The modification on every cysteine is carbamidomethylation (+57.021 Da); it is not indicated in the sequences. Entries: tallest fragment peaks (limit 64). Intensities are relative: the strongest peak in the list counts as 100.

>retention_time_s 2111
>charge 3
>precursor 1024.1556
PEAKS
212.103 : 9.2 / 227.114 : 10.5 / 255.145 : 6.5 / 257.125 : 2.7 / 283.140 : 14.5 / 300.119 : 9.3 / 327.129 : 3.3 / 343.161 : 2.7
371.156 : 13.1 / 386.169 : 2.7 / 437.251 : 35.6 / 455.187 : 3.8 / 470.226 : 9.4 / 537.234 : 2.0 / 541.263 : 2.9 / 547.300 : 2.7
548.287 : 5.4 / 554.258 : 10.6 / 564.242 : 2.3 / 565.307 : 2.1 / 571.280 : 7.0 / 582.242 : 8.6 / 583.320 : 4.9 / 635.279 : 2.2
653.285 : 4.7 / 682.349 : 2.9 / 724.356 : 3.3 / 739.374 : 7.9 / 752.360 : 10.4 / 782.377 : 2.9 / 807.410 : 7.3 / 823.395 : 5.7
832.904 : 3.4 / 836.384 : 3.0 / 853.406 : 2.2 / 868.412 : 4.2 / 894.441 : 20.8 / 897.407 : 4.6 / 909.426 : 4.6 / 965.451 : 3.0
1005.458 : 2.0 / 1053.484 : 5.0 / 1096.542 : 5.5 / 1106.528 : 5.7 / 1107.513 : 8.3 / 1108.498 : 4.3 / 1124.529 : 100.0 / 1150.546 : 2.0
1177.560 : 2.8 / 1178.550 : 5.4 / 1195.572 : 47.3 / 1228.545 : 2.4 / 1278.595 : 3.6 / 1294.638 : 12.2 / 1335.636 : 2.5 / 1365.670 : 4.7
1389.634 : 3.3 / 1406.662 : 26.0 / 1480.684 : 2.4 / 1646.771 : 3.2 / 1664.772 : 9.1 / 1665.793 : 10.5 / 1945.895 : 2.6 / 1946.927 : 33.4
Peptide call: AGQEGKPNDQVPGGAPSDAVATESNQQPIAH [confident]
Mods: none
Elemental formula: C127H200N40O49
Mass error: +2.0 ppm
Matched intensity: 85%
Backbone bonds with an ion: 20 of 30
Species: Sordaria macrospora
Precursor neutral mass: 3069.445 Da
Termini: one end was not made by the enzyme
Interpreted peaks:
y2	227.114
y4	437.251
y5	565.307
y7	807.410
y8	894.441
y11	1195.572
y12	1294.638
y13	1365.670
y14	1480.684
y16	1664.772
y16++	832.904
y17++	868.412
b3	257.125
b4	386.169
b6	571.280
b8	782.377
b9	897.407
b11	1124.529
b13	1278.595
b14	1335.636
b15	1406.662
b16++	752.360
b18++	853.406
b21	1946.927
y5-NH3	548.287
y9-H2O	1005.458
y11-H2O	1177.560
y11-NH3	1178.550
y16-H2O	1646.771
b6-NH3	554.258
b11-H2O	1106.528
b11-NH3	1107.513
b15-NH3	1389.634
b21-NH3++	965.451
a11	1096.542
int PN	212.103
int PGGA	283.140
int PSD	300.119
int PND	327.129
int DQV	343.161
int APSD	371.156
int PNDQ	455.187
int PSDAV	470.226
int PSDAVA	541.263

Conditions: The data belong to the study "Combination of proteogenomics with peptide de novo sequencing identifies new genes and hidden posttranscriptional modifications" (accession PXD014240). Species of origin: Sordaria macrospora. Digestion enzyme: trypsin.